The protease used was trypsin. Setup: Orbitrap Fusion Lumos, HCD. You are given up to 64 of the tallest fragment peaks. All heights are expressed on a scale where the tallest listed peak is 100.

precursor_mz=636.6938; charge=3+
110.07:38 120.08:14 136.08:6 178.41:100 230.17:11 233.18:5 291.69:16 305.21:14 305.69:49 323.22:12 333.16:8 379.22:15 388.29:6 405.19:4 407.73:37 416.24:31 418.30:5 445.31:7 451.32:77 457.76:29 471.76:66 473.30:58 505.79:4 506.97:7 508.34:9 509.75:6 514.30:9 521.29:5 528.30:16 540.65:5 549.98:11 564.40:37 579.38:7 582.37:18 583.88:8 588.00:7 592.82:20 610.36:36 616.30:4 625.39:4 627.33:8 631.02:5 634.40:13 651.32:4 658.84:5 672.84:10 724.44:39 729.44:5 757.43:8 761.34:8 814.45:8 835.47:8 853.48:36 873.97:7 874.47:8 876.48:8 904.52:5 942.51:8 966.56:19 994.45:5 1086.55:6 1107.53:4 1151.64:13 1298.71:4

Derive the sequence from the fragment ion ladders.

Precursor m/z 636.6938, charge 3+, neutral mass 1907.060 Da.

From the C-terminus, the y series, with water plus one proton (19.018) as its origin:
y1 451.32: +432.30 = K(+304.21)
y2 564.40: +113.08 = L/I
y3 724.44: +160.04 = C(+57.02)
y4 853.48: +129.04 = E
y5 966.56: +113.08 = L/I
y7 1151.64: +185.08 = a gap consistent with A + N, or G + Q
y8 1298.71: +147.07 = F
How far from the last y ion to MH+? 609.36 = a stretch of undetermined residues

b ions in order from the N-terminus, measured from a proton (1.007):
b2 473.30: +472.29 = a gap consistent with A + P, after taking off the terminal +304.21
b3 610.36: +137.06 = H
b4 757.43: +147.07 = F
b5 814.45: +57.02 = G
b6 942.51: +128.06 = Q

So far the sequence reads [472.29 Da]HFGQLEC(+57.02)LK(+304.21), with masses in place of the unread parts. I and L are not distinguished.

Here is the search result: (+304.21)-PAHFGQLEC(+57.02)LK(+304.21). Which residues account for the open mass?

(+304.21)-PA accounts for the 472.29 gap (calc. 472.297).
Total: 1907.058 Da calculated, 1907.060 Da from the precursor.

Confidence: 99%
Ions assigned:
| m/z | ion |
|---|---|
| 110.07 | immonium H |
| 120.08 | immonium F |
| 305.21 | whole tag |
| 305.69 | b3++ |
| 333.16 | FGQ internal |
| 379.22 | b4++ |
| 407.73 | b5++ |
| 445.31 | a2 |
| 451.32 | y1 |
| 471.76 | b6++ |
| 473.30 | b2 |
| 528.30 | b7++ |
| 564.40 | y2 |
| 582.37 | a3 |
| 592.82 | b8++ |
| 610.36 | b3 |
| 631.02 | precursor-NH3+++ |
| 672.84 | b9++ |
| 724.44 | y3 |
| 729.44 | a4 |
| 757.43 | b4 |
| 814.45 | b5 |
| 835.47 | y4-H2O |
| 853.48 | y4 |
| 942.51 | b6 |
| 966.56 | y5 |
| 1151.64 | y7 |
| 1298.71 | y8 |